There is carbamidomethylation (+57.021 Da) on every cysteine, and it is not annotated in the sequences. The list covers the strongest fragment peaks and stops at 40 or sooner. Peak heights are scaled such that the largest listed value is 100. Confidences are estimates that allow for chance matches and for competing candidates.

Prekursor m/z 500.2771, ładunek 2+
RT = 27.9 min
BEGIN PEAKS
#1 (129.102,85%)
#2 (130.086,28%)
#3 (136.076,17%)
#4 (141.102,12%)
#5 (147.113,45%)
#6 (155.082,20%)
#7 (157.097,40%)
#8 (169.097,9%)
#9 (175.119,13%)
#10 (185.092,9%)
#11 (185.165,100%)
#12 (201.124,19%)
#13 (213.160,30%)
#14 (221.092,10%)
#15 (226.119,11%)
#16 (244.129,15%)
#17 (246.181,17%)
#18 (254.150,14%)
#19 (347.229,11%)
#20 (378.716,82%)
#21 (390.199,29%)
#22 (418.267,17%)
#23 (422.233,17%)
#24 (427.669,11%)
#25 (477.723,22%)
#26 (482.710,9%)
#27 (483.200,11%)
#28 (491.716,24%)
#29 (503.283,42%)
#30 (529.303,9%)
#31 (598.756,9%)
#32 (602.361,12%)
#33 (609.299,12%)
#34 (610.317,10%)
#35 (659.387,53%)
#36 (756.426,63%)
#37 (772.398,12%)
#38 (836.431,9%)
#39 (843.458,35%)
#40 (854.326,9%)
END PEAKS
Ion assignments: 147.113 (y1), 390.199 (y4), 503.283 (y5), 756.426 (y8), 378.716 (y8++), 843.458 (y9), 422.233 (y9++), 157.097 (b2), 244.129 (b3), 130.086 (y1-NH3), 226.119 (b3-H2O), 129.102 (a2), 155.082 (internal PG), 185.092 (internal SP), 185.165 (internal VL-CO), 213.160 (internal VL), 254.150 (internal PGV)
Sequences that fit:
1. GVSPGVLGADK, very high, 99%
Mods: none
Precursor mass error: -0.0 ppm
Intensity explained: 66%
Bond coverage: 5 of 10
Protein match: SLH domain-containing protein (Moth_0320, Q2RLN5)
Organism: Moorella thermoacetica
Precursor neutral mass: 998.540 Da

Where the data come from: Origin (species): Moorella thermoacetica ATCC 39073. Sample conditions: strain: ATCC 39073. The protease used was trypsin. Measured on Orbitrap Fusion Lumos (HCD).